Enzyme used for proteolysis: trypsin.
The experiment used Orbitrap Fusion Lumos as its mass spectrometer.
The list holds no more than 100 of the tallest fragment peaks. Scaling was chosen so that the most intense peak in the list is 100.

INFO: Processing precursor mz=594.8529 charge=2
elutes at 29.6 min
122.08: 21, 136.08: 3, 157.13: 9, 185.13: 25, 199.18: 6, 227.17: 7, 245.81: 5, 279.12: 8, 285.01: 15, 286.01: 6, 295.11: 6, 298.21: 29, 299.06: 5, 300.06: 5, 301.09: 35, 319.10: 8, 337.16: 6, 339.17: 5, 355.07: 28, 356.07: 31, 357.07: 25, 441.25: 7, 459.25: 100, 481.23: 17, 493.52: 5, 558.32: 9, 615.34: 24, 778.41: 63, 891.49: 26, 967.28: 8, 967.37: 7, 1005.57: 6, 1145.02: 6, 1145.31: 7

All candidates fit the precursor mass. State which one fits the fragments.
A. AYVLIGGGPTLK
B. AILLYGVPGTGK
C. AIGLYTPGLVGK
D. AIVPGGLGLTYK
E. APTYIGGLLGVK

B

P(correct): 99%
Assigned peaks: 459.25 = y(5); 558.32 = y(6); 615.34 = y(7); 778.41 = y(8); 891.49 = y(9); 185.13 = b(2); 298.21 = b(3); 441.25 = y(5)-18; 157.13 = a(2); 199.18 = internal IL-28; 227.17 = internal IL; 136.08 = immonium Y